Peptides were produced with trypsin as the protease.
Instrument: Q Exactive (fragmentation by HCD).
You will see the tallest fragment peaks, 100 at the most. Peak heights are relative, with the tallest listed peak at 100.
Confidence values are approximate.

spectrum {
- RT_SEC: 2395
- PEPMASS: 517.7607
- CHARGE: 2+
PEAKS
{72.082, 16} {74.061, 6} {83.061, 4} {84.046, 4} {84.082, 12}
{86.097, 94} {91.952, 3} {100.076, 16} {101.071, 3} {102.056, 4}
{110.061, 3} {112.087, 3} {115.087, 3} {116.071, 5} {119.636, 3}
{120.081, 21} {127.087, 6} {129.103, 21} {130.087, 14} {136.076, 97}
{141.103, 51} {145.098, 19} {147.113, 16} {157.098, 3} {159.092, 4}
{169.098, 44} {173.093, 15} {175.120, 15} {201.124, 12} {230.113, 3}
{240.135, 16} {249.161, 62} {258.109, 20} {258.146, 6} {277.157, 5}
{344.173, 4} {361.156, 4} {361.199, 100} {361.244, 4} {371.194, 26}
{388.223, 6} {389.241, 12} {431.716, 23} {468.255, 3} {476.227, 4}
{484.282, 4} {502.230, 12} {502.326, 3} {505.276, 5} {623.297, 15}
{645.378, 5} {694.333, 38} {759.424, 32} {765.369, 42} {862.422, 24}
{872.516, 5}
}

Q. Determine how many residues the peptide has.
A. Peptide length = 9 residues.

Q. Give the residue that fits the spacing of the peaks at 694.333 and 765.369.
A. Difference 71.036, in line with alanine (A) (residue mass 71.037).

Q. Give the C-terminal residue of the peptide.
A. Arginine (R).

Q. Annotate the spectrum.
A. 175.120 = y1, 361.199 = y2, 476.227 = y3, 623.297 = y4, 694.333 = y5, 765.369 = y6, 862.422 = y7, 431.716 = y7^2, 173.093 = b2, 344.173 = y2-NH3, 145.098 = a2, 240.135 = PAA internal, 502.230 = PAAFD internal, 74.061 = immonium T, 112.087 = immonium R-NH3, 120.081 = immonium F, 159.092 = immonium W

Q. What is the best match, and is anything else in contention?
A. {"ATPAAFDWR": "99%"}

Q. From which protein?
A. Cysteine protease (DDB_G0291191, Q54F16), residues 115 to 123.

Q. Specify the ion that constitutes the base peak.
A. The signal at m/z 361.199 is annotated y2: the last 2 residues (WR), charge 1+.

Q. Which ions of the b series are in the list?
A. b2.

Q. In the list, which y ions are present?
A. y1, y2, y3, y4, y5, y6 and y7.